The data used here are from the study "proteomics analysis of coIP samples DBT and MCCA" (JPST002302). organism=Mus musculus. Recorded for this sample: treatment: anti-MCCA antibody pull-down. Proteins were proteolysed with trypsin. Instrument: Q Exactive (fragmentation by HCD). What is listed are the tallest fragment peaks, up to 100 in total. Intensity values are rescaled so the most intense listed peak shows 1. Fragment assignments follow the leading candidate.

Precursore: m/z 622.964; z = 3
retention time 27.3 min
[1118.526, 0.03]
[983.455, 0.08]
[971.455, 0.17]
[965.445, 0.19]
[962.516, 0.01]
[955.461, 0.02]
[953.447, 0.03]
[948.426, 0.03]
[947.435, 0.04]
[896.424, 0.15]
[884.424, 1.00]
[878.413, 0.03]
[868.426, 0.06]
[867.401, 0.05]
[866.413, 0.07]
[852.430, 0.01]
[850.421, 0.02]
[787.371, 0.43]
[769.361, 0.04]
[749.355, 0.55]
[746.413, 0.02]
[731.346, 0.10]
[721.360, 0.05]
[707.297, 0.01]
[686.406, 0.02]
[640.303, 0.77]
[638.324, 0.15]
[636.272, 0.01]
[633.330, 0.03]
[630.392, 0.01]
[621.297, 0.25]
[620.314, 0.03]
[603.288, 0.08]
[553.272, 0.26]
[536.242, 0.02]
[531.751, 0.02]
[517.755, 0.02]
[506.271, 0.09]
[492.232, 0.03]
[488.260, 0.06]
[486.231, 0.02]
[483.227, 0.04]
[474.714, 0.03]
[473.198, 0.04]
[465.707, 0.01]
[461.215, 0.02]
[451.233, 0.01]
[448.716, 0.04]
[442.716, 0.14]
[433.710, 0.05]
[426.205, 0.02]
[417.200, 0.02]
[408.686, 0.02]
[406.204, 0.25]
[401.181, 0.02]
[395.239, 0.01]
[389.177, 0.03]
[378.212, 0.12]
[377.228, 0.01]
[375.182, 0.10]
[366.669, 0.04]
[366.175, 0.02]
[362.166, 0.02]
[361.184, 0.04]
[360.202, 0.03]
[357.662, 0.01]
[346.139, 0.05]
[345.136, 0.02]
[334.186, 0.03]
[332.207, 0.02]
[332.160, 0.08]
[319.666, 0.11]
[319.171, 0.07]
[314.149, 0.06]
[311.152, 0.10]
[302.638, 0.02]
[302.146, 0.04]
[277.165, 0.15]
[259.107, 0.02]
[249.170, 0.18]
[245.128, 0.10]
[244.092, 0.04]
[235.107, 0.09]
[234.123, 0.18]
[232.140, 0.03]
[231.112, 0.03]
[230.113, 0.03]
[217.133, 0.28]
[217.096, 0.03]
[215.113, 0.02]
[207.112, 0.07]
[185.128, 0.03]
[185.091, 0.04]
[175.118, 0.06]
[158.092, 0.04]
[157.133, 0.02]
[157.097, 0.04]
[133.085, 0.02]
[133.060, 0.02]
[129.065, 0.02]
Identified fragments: 157.10 int(SP-CO), 158.09 y1-NH3, 175.12 y1, 185.09 int(SP), 207.11 int(FS-CO), 215.11 y2-NH3, 217.10 int(FS-H2O), 230.11 int(TQ), 232.14 y2, 235.11 int(FS), 244.09 int(QD), 245.13 b4-NH3 2+, 249.17 a2, 277.17 b2, 302.15 y3-NH3, 302.64 b5-NH3 2+, 311.15 b5 2+, 314.15 int(FSP-H2O), 319.17 y3, 332.16 int(FSP), 360.20 b3-H2O, 366.18 b6-H2O 2+, 366.67 b6-NH3 2+, 375.18 b6 2+, 378.21 b3, 389.18 y4-NH3, 406.20 y4, 433.71 y8-H2O 2+, 442.72 y8 2+, 448.72 b7 2+, 473.20 int(TQDQ), 483.23 b8-H2O 2+, 486.23 y9 2+, 488.26 b4-H2O, 492.23 b8 2+, 506.27 b4, 531.75 b9-H2O 2+, 536.24 y5-NH3, 553.27 y5, 603.29 b5-H2O, 621.30 b5, 640.30 y6, 721.36 a6, 731.35 b12 2+, 749.36 b6, 769.36 y7-H2O, 787.37 y7, 866.41 y8-H2O, 867.40 y8-NH3, 868.43 a7, 878.41 b7-H2O, 884.42 y8, 896.42 b7, 953.45 y9-H2O, 955.46 a8, 965.45 b8-H2O, 971.46 y9, 983.46 b8, 1118.53 y10
Proposed sequence: (+26)-LHTQDQFSPFSFSSGR [0.90]
PTMs: an acetaldehyde adduct on the N-terminus; Calculated mass: 1865.8697 Da; Explained intensity: 82%; Bond coverage: 14 of 15; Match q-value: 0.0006; Taxon: Mus musculus; Observed mass: 1865.870 Da; Order not shown by the fragments: L1-H2